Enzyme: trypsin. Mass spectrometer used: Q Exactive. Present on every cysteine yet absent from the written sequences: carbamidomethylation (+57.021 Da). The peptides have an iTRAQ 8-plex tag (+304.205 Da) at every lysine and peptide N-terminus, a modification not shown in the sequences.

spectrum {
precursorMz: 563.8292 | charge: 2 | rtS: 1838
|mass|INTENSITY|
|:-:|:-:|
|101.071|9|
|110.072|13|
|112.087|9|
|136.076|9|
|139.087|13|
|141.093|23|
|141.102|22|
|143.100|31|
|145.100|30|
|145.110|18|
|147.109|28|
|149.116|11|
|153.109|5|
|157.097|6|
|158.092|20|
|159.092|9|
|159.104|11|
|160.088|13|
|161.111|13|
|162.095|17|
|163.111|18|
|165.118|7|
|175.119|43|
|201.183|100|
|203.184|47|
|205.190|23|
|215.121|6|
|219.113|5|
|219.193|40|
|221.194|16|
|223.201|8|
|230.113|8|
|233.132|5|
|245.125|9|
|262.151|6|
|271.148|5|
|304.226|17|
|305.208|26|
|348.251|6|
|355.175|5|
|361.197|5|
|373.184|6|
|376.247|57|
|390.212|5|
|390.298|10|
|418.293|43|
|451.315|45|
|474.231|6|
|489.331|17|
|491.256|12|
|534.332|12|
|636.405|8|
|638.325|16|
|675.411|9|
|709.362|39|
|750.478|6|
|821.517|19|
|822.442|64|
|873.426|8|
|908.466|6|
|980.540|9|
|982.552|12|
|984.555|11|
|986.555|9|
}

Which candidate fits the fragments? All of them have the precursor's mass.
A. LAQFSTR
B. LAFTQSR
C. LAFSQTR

Option B. The b and y ion matches total 5 for A, 9 for B and 7 for C.

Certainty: 99%
Peak annotations: [(101.07, "Imm-Q"), (112.09, "Imm-R-NH3"), (158.09, "y1-NH3"), (175.12, "y1"), (245.13, "y2-NH3"), (262.15, "y2"), (373.18, "y3-NH3"), (390.21, "y3"), (390.30, "a1"), (418.29, "b1"), (474.23, "y4-NH3"), (489.33, "b2"), (491.26, "y4"), (636.41, "b3"), (638.33, "y5"), (709.36, "y6")]